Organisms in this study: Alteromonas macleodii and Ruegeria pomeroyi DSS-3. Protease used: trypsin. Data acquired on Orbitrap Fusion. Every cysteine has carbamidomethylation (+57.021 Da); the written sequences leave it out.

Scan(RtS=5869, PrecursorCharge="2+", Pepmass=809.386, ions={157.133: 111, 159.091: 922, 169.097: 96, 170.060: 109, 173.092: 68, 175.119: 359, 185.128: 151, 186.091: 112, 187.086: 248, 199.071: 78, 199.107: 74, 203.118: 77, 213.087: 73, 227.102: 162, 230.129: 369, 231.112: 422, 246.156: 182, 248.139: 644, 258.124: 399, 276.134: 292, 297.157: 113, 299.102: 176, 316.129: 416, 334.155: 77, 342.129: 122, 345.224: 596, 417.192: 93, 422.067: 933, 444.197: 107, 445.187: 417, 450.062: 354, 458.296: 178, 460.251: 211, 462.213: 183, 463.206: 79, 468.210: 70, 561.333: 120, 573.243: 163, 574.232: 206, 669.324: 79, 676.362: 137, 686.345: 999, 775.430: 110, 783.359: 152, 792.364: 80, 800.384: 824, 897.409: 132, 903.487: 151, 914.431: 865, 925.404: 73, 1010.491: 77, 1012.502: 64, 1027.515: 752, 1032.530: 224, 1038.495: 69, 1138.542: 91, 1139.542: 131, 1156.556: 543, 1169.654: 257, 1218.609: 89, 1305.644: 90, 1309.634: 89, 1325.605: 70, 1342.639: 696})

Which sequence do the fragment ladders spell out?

The precursor, m/z 809.386 with charge state 2+, has neutral mass 1616.757 Da.

y-ion ladder, read starting at the C-terminus, from H2O plus a proton (19.018):
y1 175.119: +156.101 = R
y2 246.156: +71.037 = A
y3 345.224: +99.068 = V
y4 460.251: +115.027 = D
y6 686.345: +226.094 = possibly E + P (order not shown)
y7 800.384: +114.039 = N
y8 914.431: +114.047 = N
y9 1027.515: +113.084 = L/I
y10 1156.556: +129.041 = E
y11 1342.639: +186.083 = W
Spacing between the final y ion and MH+: 275.13 = possibly F + Q, or K + M(+15.99) (order not shown)

b-ion series, N-terminus onward, starting at 1.007 (a proton):
b2 276.134: +275.127 = possibly F + Q, or K + M(+15.99) (order not shown)
b3 462.213: +186.079 = W

What the steps support is <gap 275.127>WELNN<gap 226.094>DVAR; they leave the rest open. I and L are not distinguished.

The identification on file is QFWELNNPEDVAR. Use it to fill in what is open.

QF accounts for the 275.127 gap (calc. 275.127).
PE accounts for the 226.094 gap (calc. 226.095).
Its calculated mass is 1616.758 Da, and the precursor gives 1616.757.

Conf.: 99%
Marked peaks:
| m/z | ion |
|---|---|
| 159.09 | Imm-W |
| 175.12 | y1 |
| 199.11 | int. PE-CO |
| 227.10 | int. PE |
| 246.16 | y2 |
| 248.14 | a2 |
| 258.12 | b2-H2O |
| 276.13 | b2 |
| 316.13 | int. WE |
| 334.16 | int. FW |
| 342.13 | int. PED |
| 345.22 | y3 |
| 444.20 | b3-H2O |
| 445.19 | b3-NH3 |
| 460.25 | y4 |
| 462.21 | b3 |
| 573.24 | b4-H2O |
| 574.23 | b4-NH3 |
| 669.32 | y6-NH3 |
| 686.35 | y6 |
| 783.36 | y7-NH3 |
| 800.38 | y7 |
| 897.41 | y8-NH3 |
| 914.43 | y8 |
| 1010.49 | y9-NH3 |
| 1027.52 | y9 |
| 1138.54 | y10-H2O |
| 1156.56 | y10 |
| 1325.61 | y11-NH3 |
| 1342.64 | y11 |